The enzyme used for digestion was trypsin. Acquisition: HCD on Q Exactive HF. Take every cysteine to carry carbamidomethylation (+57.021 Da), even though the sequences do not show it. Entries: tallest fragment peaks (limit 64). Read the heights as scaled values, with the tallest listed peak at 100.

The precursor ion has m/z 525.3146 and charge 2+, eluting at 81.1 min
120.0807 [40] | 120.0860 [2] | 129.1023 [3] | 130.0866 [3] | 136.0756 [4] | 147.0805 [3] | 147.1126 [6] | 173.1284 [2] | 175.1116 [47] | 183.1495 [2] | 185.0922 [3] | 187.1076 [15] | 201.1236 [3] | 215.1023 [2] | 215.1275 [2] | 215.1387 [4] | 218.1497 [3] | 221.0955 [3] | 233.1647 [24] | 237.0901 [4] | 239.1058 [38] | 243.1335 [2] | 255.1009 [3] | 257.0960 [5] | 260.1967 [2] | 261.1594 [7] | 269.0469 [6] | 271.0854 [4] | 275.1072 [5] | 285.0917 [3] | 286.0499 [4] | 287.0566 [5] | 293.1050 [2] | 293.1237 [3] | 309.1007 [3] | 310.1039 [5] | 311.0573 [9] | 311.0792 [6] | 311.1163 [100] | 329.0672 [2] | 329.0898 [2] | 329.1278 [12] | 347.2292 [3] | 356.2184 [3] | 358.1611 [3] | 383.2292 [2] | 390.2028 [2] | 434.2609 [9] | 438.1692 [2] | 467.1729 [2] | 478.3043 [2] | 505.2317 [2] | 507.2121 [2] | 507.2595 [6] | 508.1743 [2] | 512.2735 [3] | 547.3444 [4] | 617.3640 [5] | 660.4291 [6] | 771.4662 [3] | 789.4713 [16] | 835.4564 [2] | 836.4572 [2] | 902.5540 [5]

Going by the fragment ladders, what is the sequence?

The neutral mass calculated from the precursor m/z 525.3146 and charge 2+ is 1048.615 Da.

y series (read from the C-terminus; start 19.018, water plus a proton):
y1 147.1126: +128.0948 = K
y2 260.1967: +113.0841 = L/I
y3 347.2292: +87.0325 = S
y4 434.2609: +87.0317 = S
y5 547.3444: +113.0835 = L/I
y6 660.4291: +113.0847 = L/I
y7 789.4713: +129.0422 = E
y8 902.5540: +113.0827 = L/I
What remains between the final y ion and the whole peptide (MH+)? 147.07 = F

b-ion ladder, read starting at the N-terminus, from a single proton (1.007):
b2 261.1594: +260.1521 = perhaps F + L/I (order unknown)
b3 390.2028: +129.0434 = E

With a calculated mass of 1048.617 Da, FLEIISSIK is the matched peptide. These steps cannot tell L from I.

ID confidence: firm, 99%
Ions assigned: imm(F) 120.0807, a2 233.1647, y7 789.4713, y4 434.2609, b2 261.1594, y1 147.1126, y6 660.4291, y8 902.5540, y5 547.3444, y3 347.2292, y1-H2O 129.1023, y1-NH3 130.0866, y7-H2O 771.4662, int(LEI) 356.2184, y2 260.1967, b3 390.2028